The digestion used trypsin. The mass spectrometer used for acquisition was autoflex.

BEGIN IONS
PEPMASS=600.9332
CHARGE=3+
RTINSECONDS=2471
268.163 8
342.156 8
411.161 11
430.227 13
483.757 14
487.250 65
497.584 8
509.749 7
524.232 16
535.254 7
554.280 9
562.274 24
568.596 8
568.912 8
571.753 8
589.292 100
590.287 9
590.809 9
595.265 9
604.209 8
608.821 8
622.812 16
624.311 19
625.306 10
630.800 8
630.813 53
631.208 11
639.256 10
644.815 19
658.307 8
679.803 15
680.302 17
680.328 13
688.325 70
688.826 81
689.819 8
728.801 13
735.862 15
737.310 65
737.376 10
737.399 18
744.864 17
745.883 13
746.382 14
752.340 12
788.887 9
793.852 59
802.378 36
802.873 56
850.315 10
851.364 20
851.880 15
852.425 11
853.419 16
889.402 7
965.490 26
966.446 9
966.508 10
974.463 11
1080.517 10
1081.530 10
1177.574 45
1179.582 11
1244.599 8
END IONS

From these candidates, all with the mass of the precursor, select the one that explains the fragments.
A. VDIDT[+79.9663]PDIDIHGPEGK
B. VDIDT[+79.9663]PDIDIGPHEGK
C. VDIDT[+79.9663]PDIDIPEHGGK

Choice A, VDIDT[+79.9663]PDIDIHGPEGK. b and y ions matched in the spectrum: 13 for A, 11 for B and 11 for C.

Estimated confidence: almost certain, 99%
Annotated peaks: y4 at 430.227 | y5 at 487.250 | internal-PDIDI at 554.280 | y11(2+) at 589.292 | p-17(3+) at 595.265 | y6 at 624.311 | y12-98(2+) at 630.813 | y12(2+) at 679.803 | y12(2+) M+1 at 680.302 | y13-98(2+) at 688.325 | y13-98(2+) M+1 at 688.826 | y13-17(2+) at 728.801 | y13(2+) at 737.310 | y7 at 737.399 | y14-98(2+) at 744.864 | y14(2+) at 793.852 | y15-98(2+) at 802.378 | y15-98(2+) M+1 at 802.873 | y15(2+) at 851.364 | y8 at 852.425 | y9 at 965.490 | b9-98 at 966.446 | y10 at 1080.517 | y10 M+1 at 1081.530 | y11 at 1177.574